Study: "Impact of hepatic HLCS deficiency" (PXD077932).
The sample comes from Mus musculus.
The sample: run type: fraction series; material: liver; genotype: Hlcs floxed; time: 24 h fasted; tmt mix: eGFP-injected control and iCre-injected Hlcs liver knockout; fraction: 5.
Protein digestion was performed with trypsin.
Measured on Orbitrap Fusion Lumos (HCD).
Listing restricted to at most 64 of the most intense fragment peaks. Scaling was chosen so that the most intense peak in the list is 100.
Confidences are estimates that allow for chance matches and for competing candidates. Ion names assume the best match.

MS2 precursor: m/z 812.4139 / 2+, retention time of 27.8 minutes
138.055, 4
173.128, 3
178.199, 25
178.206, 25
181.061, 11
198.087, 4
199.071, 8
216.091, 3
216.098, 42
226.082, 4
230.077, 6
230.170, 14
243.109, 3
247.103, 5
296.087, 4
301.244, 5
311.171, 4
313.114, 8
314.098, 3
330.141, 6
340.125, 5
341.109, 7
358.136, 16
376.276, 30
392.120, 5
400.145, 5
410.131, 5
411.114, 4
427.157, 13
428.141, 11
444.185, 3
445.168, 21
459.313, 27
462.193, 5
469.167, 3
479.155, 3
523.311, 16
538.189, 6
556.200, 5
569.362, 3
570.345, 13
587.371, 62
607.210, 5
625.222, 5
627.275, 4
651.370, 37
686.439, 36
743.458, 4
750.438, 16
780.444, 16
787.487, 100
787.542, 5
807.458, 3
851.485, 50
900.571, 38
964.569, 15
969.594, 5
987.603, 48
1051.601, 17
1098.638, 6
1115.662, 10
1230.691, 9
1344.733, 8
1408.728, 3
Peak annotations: {"376.276": "y1", "523.311": "y2", "651.370": "y3", "750.438": "y4", "851.485": "y5", "964.569": "y6", "1051.601": "y7", "1408.728": "y10", "216.098": "b2", "330.141": "b3", "445.168": "b4", "459.313": "y2-CH4SO", "587.371": "y3-CH4SO", "686.439": "y4-CH4SO", "787.487": "y5-CH4SO", "900.571": "y6-CH4SO", "987.603": "y7-CH4SO", "1115.662": "y8-CH4SO", "1230.691": "y9-CH4SO", "1344.733": "y10-CH4SO", "198.087": "b2-H2O", "199.071": "b2-NH3", "313.114": "b3-NH3", "427.157": "b4-H2O", "428.141": "b4-NH3", "556.200": "b5-NH3", "358.136": "internal QND", "230.170": "whole tag"}
Best hit: SQNDQSITVQM(ox)K(tmt)
Confidence: firm, 99%
Modifications: oxidation on M11 and a TMT 6/10/11-plex tag on K12
Elemental formula: C63[13C]4H115N18[15N]O25S
Calculated mass: 1622.8137 Da
Precursor error: -0.3 ppm
Protein match: GRIP and coiled-coil domain-containing protein 2 (Gcc2, Q8CHG3)
Location: 655-666
Residues the ladder does not order: S1-Q2